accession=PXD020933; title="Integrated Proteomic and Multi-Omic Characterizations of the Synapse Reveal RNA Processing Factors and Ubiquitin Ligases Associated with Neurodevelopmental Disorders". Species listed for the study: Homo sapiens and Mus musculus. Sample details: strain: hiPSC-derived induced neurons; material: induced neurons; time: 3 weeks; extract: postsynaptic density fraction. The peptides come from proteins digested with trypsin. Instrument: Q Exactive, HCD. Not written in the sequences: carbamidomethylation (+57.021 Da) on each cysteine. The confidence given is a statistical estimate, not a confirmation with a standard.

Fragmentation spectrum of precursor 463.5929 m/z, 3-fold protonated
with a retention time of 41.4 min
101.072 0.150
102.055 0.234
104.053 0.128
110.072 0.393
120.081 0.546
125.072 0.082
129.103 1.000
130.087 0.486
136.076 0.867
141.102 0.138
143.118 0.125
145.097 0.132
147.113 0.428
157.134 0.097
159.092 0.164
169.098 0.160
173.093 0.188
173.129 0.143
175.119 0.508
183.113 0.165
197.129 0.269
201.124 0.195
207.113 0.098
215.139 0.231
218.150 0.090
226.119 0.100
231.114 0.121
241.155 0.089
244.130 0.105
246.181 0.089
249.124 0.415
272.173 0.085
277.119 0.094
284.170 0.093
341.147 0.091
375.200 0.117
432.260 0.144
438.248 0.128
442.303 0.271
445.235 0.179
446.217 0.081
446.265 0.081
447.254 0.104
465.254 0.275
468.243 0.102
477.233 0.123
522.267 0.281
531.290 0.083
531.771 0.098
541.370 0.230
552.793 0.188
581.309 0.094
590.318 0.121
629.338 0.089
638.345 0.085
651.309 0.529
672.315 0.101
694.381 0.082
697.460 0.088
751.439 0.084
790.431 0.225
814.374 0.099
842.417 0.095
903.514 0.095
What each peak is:
- y1+, 147.113
- y4+, 477.233
- y5+, 590.318
- y7+, 790.431
- y8+, 903.514
- y11++, 638.345
- y1-H2O+, 129.103
- y1-NH3+, 130.087
- y3-H2O++, 173.093
- y11-H2O++, 629.338
- b4-H2O+, 468.243
- a2+, 215.139
- imm(E), 102.055
Putative peptide: LEDKISLLNSEK
Match confidence: high
Calculated monoisotopic mass: 1387.7559 Da
Precursor mass error: +0.7 ppm
Bonds covered: 6 of 11
From protein: RAB11-binding protein RELCH (RELCH, Q9P260)
Protein positions: 362-373
Precursor neutral mass: 1387.757 Da
Residues whose order the peaks leave open: E2-K4, S6-L7, N9-E11